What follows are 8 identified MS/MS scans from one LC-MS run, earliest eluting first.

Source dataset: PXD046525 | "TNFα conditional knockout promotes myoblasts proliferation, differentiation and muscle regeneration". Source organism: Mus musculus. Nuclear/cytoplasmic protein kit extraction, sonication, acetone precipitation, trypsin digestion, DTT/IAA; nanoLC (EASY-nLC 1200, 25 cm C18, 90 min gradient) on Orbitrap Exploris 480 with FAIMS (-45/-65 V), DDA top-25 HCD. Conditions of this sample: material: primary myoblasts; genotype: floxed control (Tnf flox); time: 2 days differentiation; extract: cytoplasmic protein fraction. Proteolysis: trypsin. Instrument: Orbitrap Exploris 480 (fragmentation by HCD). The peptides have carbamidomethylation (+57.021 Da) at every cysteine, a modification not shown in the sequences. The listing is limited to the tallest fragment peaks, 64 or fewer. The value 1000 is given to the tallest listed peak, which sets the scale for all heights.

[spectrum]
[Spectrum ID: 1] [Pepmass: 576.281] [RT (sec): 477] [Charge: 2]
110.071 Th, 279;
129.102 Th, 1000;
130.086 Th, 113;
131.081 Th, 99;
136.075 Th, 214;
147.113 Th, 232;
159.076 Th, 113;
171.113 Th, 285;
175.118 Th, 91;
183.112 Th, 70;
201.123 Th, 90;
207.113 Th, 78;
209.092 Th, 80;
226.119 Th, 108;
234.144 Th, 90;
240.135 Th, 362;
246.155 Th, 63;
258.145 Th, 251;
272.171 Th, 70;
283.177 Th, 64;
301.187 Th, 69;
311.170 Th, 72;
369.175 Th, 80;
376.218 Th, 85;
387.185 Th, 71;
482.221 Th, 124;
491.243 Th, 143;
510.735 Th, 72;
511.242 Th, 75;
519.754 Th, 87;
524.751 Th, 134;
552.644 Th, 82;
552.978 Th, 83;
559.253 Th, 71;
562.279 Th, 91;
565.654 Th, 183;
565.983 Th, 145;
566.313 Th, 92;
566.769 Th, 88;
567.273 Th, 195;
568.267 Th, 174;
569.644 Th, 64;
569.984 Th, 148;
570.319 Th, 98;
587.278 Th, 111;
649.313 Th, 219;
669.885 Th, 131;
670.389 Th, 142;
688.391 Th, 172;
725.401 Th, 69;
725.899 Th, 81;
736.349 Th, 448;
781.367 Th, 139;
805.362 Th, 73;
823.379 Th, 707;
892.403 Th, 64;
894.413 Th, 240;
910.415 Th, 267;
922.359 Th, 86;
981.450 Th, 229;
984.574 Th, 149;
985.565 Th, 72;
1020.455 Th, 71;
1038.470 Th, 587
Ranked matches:
1. IGSASSSADAASK (0.99)
Theoretical neutral mass: 1150.5466 Da
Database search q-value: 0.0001
From protein: Dual E2 ubiquitin-conjugating enzyme/E3 ubiquitin-protein ligase BIRC6 (Birc6, O88738)
Peak identities:
| m/z | ion |
|---|---|
| 147.11 | y(1) |
| 234.14 | y(2) |
| 376.22 | y(4) |
| 491.24 | y(5) |
| 562.28 | y(6) |
| 649.31 | y(7) |
| 736.35 | y(8) |
| 823.38 | y(9) |
| 894.41 | y(10) |
| 981.45 | y(11) |
| 1038.47 | y(12) |
| 171.11 | b(2) |
| 258.15 | b(3) |
| 129.10 | y(1)-H2O |
| 130.09 | y(1)-NH3 |
| 805.36 | y(9)-H2O |
| 482.22 | y(11)-H2O++ |
| 1020.46 | y(12)-H2O |
| 510.74 | y(12)-H2O++ |
| 240.14 | b(3)-H2O |
| 311.17 | b(4)-H2O |
| 567.27 | precursor-H2O++ |
| 131.08 | internal SA-CO |
| 159.08 | internal SA |

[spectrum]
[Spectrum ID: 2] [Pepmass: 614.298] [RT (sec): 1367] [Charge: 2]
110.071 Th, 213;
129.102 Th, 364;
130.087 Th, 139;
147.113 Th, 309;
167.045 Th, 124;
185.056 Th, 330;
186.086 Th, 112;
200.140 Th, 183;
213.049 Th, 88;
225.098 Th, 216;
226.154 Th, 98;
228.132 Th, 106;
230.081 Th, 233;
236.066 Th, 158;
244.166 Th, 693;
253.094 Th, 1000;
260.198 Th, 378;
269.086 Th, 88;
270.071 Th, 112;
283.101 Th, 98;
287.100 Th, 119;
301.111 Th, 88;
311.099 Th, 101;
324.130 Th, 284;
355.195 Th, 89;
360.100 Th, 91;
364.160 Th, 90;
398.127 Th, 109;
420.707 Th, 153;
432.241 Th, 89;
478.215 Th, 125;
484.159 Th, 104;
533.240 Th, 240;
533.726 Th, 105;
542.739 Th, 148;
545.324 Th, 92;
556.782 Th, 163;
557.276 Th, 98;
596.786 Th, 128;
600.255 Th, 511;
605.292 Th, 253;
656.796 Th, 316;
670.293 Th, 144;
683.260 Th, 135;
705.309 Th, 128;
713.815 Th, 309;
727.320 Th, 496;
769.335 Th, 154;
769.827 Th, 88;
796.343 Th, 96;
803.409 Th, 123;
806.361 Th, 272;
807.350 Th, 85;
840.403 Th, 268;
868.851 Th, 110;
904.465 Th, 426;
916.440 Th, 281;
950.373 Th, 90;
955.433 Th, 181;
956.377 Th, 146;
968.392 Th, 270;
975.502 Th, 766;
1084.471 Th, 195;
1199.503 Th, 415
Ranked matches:
1. DHATEELGDLK (0.99)
Theoretical neutral mass: 1226.5779 Da
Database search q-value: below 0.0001
From protein: Golgb1 protein (Golgb1, B2RWW2)
Peak identities:
| m/z | ion |
|---|---|
| 147.11 | y(1) |
| 260.20 | y(2) |
| 432.24 | y(4) |
| 545.32 | y(5) |
| 803.41 | y(7) |
| 904.47 | y(8) |
| 975.50 | y(9) |
| 556.78 | y(10)++ |
| 253.09 | b(2) |
| 324.13 | b(3) |
| 683.26 | b(6) |
| 796.34 | b(7) |
| 968.39 | b(9) |
| 129.10 | y(1)-H2O |
| 130.09 | y(1)-NH3 |
| 950.37 | b(9)-H2O |
| 225.10 | a(2) |
| 605.29 | precursor-H2O++ |
| 110.07 | imm H |

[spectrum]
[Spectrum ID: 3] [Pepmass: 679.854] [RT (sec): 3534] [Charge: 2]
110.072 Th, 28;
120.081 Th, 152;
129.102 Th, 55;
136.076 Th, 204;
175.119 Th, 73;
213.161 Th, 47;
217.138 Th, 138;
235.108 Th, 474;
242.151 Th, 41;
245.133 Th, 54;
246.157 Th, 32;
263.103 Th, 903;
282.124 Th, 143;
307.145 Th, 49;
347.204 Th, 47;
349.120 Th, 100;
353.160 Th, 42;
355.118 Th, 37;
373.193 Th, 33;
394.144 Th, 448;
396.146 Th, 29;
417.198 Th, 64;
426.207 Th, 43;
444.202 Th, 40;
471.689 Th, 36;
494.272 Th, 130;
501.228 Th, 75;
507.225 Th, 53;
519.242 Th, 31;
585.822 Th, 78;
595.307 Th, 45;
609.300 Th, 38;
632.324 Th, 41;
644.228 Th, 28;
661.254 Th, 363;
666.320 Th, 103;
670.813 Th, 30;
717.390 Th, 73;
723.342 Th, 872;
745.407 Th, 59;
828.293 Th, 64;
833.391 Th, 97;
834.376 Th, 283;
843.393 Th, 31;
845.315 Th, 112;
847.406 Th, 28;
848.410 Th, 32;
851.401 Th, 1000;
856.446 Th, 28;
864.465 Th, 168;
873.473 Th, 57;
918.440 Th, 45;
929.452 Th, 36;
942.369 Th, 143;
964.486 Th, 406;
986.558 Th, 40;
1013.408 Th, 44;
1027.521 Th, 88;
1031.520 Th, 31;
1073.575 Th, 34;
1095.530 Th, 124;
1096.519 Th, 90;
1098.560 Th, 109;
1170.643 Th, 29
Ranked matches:
1. MGPSLQLIEGDAK (0.90)
Theoretical neutral mass: 1357.6912 Da
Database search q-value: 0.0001
From protein: Conserved oligomeric Golgi complex subunit 4 (Cog4, Q8R1U1)
Peak identities:
| m/z | ion |
|---|---|
| 519.24 | y(5) |
| 632.32 | y(6) |
| 745.41 | y(7) |
| 873.47 | y(8) |
| 986.56 | y(9) |
| 1073.58 | y(10) |
| 1170.64 | y(11) |
| 585.82 | y(11)++ |
| 129.10 | y(1)-H2O |
| 501.23 | y(5)-H2O |
| 856.45 | y(8)-NH3 |
Probable co-eluting peptide: DFMIQGGDFTAR, 2+, precursor 679.31. Ions: y(1) 175.12, y(2) 246.16, b(2) 263.10, y(3) 347.20, b(3) 394.14, y(4) 494.27, b(4) 507.23, y(5) 609.30, y(6) 666.32, y(7) 723.34, y(8) 851.40, y(9) 964.49, y(10) 1095.53

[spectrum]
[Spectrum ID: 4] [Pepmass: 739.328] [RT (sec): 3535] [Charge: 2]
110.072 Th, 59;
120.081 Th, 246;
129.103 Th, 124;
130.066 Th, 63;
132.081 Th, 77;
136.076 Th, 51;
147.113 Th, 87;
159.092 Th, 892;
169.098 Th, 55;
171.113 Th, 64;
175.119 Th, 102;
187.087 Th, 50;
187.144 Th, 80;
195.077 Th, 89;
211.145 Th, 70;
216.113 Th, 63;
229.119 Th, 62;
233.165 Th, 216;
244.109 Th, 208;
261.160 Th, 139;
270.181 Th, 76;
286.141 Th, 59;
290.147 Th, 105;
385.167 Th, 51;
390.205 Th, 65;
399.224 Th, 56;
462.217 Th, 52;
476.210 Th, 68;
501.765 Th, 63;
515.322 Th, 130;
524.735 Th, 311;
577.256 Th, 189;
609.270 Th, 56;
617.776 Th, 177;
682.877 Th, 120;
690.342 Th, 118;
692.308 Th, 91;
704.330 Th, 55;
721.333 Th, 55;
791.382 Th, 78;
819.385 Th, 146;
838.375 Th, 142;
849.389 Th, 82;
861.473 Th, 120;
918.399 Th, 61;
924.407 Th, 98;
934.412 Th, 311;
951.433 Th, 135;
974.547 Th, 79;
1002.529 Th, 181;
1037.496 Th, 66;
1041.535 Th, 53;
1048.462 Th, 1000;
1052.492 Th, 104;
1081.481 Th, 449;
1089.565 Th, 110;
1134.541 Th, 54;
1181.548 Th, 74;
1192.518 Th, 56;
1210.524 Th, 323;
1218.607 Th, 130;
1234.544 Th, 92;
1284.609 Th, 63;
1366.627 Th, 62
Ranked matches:
1. GWWPCVTEEGEK (0.99)
Theoretical neutral mass: 1476.6344 Da
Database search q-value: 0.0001
From protein: Dysferlin (Dysf, Q9ESD7)
Peak identities:
| m/z | ion |
|---|---|
| 147.11 | y(1) |
| 462.22 | y(4) |
| 692.31 | y(6) |
| 791.38 | y(7) |
| 476.21 | y(8)++ |
| 1048.46 | y(9) |
| 524.74 | y(9)++ |
| 1234.54 | y(10) |
| 617.78 | y(10)++ |
| 244.11 | b(2) |
| 129.10 | y(1)-H2O |
| 216.11 | a(2) |
| 159.09 | imm W |

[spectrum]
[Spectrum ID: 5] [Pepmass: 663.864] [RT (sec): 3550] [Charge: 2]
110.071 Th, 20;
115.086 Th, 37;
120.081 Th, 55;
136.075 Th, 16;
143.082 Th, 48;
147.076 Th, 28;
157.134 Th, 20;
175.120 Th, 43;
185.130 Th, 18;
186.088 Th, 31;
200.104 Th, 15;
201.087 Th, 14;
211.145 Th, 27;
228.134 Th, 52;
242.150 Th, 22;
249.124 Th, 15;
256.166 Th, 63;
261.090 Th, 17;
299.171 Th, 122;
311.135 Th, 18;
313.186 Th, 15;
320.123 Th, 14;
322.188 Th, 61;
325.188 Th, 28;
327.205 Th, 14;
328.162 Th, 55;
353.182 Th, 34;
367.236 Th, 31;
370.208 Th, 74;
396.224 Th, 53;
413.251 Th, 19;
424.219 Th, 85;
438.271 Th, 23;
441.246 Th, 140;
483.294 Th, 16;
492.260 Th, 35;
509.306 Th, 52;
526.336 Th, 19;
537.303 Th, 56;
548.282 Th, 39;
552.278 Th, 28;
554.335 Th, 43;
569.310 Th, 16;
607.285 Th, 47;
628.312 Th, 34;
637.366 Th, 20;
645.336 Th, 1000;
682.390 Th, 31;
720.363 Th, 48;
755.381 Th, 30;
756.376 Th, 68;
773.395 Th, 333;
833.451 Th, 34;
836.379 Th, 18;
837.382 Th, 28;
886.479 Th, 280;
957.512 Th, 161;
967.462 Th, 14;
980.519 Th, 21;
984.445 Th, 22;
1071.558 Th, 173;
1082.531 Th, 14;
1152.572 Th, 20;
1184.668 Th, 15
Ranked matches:
1. AALNALQPPEFR (0.99)
Theoretical neutral mass: 1325.7092 Da
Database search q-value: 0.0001
From protein: Vacuolar ATPase assembly integral membrane protein Vma21 (Vma21, Q78T54)
Peak identities:
| m/z | ion |
|---|---|
| 175.12 | y(1) |
| 322.19 | y(2) |
| 548.28 | y(4) |
| 645.34 | y(5) |
| 773.40 | y(6) |
| 886.48 | y(7) |
| 957.51 | y(8) |
| 1071.56 | y(9) |
| 143.08 | b(2) |
| 256.17 | b(3) |
| 370.21 | b(4) |
| 441.25 | b(5) |
| 554.34 | b(6) |
| 682.39 | b(7) |
| 628.31 | y(5)-NH3 |
| 755.38 | y(6)-H2O |
| 353.18 | b(4)-NH3 |
| 424.22 | b(5)-NH3 |
| 537.30 | b(6)-NH3 |
| 115.09 | a(2) |
| 413.25 | a(5) |
| 526.34 | a(6) |
| 157.13 | internal AL-CO |
| 185.13 | internal AL |
| 186.09 | internal NA |
| 228.13 | internal LN |
| 242.15 | internal LQ |
| 299.17 | internal ALN |
| 313.19 | internal ALQ |
| 120.08 | imm F |

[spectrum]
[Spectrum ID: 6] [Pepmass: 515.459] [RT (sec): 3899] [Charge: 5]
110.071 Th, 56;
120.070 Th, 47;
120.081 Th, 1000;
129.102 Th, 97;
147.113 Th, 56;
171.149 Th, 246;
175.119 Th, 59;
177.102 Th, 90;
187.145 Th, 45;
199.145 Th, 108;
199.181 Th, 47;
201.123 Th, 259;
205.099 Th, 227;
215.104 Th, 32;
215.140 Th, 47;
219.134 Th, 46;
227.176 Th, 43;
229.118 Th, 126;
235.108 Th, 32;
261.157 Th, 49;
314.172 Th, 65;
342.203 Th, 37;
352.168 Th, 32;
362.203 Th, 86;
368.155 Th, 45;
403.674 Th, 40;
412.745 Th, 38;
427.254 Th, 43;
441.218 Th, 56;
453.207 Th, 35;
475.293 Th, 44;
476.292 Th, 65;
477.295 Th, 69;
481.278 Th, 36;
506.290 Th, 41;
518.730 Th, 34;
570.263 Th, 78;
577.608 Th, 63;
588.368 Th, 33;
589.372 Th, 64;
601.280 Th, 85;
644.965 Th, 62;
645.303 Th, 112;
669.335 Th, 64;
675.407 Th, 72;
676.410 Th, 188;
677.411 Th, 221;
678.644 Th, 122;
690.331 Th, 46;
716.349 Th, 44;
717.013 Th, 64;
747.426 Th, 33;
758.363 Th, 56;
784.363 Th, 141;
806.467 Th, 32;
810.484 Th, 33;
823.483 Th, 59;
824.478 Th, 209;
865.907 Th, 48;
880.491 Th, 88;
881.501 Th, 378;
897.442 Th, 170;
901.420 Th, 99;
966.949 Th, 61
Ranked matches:
1. VVDLLTMASQHHNMVLDVEHER (0.99)
Theoretical neutral mass: 2572.2526 Da
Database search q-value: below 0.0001
From protein: E3 ubiquitin-protein ligase UBR3 (Ubr3, Q5U430)
Peak identities:
| m/z | ion |
|---|---|
| 175.12 | y(1) |
| 441.22 | y(3) |
| 570.26 | y(4) |
| 669.34 | y(5) |
| 784.36 | y(6) |
| 897.44 | y(7) |
| 758.36 | y(12)++ |
| 865.91 | y(14)++ |
| 577.61 | y(14)+++ |
| 901.42 | y(15)++ |
| 601.28 | y(15)+++ |
| 966.95 | y(16)++ |
| 644.97 | y(16)+++ |
| 678.64 | y(17)+++ |
| 716.35 | y(18)+++ |
| 199.15 | b(2) |
| 314.17 | b(3) |
| 427.25 | b(4) |
| 171.15 | a(2) |
| 342.20 | internal DLL |
| 110.07 | imm H |
| 645.30 | y(16)+++ iso1 |

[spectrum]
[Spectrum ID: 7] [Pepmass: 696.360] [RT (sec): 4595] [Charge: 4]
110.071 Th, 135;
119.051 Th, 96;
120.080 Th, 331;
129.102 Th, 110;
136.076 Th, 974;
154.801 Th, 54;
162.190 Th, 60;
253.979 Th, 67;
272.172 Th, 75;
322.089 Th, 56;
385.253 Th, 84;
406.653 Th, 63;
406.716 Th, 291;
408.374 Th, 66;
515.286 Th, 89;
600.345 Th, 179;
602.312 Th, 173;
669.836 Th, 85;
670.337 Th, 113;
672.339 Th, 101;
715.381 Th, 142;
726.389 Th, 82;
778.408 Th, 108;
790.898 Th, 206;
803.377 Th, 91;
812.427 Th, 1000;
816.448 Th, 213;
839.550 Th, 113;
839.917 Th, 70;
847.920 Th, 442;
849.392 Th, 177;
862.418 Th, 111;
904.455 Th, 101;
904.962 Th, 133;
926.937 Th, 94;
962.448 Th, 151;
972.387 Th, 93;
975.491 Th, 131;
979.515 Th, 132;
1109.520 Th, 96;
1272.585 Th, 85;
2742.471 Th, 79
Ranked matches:
1. KLQCKPFSWYLENIYPDSQIPR (0.90)
Theoretical neutral mass: 2781.3949 Da
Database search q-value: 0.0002
From protein: Polypeptide N-acetylgalactosaminyltransferase 1 (Galnt1, O08912)
Peak identities:
| m/z | ion |
|---|---|
| 272.17 | y(2) |
| 385.25 | y(3) |
| 600.35 | y(5) |
| 715.38 | y(6) |
| 812.43 | y(7) |
| 406.72 | y(7)++ |
| 975.49 | y(8) |
| 669.84 | b(10)++ |
| 726.39 | b(11)++ |
| 790.90 | b(12)++ |
| 847.92 | b(13)++ |
| 904.46 | b(14)++ |
| 120.08 | imm F |
| 136.08 | imm Y |
| 670.34 | b(10)++ iso1 |
| 904.96 | b(14)++ iso1 |

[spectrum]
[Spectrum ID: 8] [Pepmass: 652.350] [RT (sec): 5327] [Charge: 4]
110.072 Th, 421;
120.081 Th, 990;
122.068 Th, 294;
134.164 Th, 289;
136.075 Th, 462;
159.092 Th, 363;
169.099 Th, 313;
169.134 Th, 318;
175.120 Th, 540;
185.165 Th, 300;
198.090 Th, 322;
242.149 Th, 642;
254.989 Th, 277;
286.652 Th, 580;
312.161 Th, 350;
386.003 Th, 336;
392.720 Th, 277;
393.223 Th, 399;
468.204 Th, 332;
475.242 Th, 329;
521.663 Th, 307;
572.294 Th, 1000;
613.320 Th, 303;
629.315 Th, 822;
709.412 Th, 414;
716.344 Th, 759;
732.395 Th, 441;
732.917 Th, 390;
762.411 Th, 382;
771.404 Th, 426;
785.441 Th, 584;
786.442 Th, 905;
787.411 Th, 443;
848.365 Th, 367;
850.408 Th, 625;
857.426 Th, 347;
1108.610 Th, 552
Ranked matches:
1. LQQGVSTTVAHLLDLVGSASGPGGWR (0.90)
Theoretical neutral mass: 2605.3612 Da
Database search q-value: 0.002
From protein: Breast cancer anti-estrogen resistance protein 1 (Bcar1, Q61140)
Peak identities:
| m/z | ion |
|---|---|
| 175.12 | y(1) |
| 475.24 | y(4) |
| 572.29 | y(5) |
| 286.65 | y(5)++ |
| 629.32 | y(6) |
| 716.34 | y(7) |
| 242.15 | b(2) |
| 613.32 | b(6) |
| 732.40 | b(14)++ |
| 110.07 | imm H |
| 159.09 | imm W |